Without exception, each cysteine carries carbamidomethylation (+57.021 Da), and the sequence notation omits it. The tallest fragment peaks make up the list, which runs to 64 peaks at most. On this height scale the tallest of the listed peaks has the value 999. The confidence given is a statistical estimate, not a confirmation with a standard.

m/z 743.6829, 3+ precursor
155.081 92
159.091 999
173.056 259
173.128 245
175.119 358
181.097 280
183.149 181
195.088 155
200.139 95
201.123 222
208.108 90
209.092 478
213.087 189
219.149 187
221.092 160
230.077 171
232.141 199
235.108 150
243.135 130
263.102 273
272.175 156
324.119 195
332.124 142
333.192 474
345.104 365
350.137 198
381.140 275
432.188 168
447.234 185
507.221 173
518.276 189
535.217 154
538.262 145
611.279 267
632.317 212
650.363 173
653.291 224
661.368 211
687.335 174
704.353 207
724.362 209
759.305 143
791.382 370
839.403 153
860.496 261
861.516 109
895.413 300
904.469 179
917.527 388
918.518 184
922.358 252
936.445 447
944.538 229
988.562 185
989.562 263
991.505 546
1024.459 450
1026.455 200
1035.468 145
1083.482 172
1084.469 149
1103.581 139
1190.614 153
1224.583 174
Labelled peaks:
159.091  W immonium
208.108  b(2)-18
209.092  b(2)-17
324.119  b(3)-17
333.192  y(2)
381.140  b(4)-17
447.234  y(3)
518.276  y(4)
535.217  b(6)-17
687.335  y(5)-17
704.353  y(5)
791.382  y(6)
839.403  y(14)^2
904.469  y(7)
936.445  y(17)-17^2
991.505  y(8)
1026.455  b(10)-18
1083.482  b(11)-18
1084.469  b(11)-17
What it could be:
1) QPDGPGYTLDGHSISWANWK | highly likely
Formula: C101H141N27O31
Calculated mass: 2228.0287 Da
Matched intensity: 38%
Bond coverage: 8 of 19
From protein: Amine oxidase (LOC100819571, I1J635)
Residues: 248-267
Protein's organism: Glycine max

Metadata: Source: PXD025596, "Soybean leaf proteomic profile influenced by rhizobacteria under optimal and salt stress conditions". The sample analysed here came from Glycine max. Conditions of this sample: material: leaf; setting: growth chamber, vermiculite; time: 28 days after planting. Proteolytic enzyme: trypsin. The instrument used was Q Exactive HF.